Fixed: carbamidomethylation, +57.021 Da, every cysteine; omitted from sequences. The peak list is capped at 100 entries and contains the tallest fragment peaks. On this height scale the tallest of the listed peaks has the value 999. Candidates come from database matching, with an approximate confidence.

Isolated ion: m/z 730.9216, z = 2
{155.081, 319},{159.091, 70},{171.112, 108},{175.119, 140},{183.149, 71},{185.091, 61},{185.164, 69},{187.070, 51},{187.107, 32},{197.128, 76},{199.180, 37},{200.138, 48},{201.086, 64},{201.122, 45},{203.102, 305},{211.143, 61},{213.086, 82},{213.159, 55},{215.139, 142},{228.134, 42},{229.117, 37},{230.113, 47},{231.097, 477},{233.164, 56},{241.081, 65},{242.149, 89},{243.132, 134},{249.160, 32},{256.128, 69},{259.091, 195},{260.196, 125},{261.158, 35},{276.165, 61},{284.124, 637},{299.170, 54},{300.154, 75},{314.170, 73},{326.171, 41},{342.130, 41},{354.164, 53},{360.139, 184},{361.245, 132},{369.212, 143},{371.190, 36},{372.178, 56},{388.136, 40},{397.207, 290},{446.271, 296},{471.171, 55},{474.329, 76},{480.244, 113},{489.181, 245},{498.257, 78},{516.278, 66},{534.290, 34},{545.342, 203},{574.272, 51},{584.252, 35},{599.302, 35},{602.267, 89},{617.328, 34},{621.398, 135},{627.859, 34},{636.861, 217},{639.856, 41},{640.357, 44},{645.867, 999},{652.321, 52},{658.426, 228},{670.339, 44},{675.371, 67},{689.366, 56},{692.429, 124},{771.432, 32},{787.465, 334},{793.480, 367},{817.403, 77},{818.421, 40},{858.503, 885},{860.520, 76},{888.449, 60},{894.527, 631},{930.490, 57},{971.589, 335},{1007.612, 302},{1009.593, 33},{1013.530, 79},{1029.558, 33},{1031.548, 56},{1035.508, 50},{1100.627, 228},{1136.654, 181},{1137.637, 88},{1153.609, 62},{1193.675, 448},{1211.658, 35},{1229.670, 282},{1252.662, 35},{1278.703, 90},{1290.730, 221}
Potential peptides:
1. AVPGELTTAFLTLK: 99%
Theoretical neutral mass: 1459.8286 Da
Precursor error: +0.0 ppm
Intensity explained: 38%
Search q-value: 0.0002
Taxon: Aquifex aeolicus
Precursor neutral mass: 1459.829 Da
Order not shown by the fragments: A1-V2, L13-K14
Peak labels:
171.11,b2
260.20,y2
284.12,internal PGE
300.15,internal GEL
361.25,y3
397.21,internal PGEL
474.33,y4
498.26,internal PGELT
599.30,internal PGELTT
621.40,y5
636.86,y12-H2O^2
645.87,y12^2
692.43,y6
793.48,y7
894.53,y8
1007.61,y9
1136.65,y10
1193.68,y11
1290.73,y12

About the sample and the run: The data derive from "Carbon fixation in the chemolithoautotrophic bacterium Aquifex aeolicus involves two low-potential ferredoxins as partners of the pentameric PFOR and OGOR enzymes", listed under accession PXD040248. The specimen is from Aquifex aeolicus. Sample conditions: strain: VF5; material: cells; medium: SME mineral medium with thiosulfate under H2/CO2; time: late exponential phase; extract: total protein extract (5% SDS), S-Trap digestion. Proteolytic enzyme: trypsin. The instrument was Q Exactive, and the fragmentation method was HCD.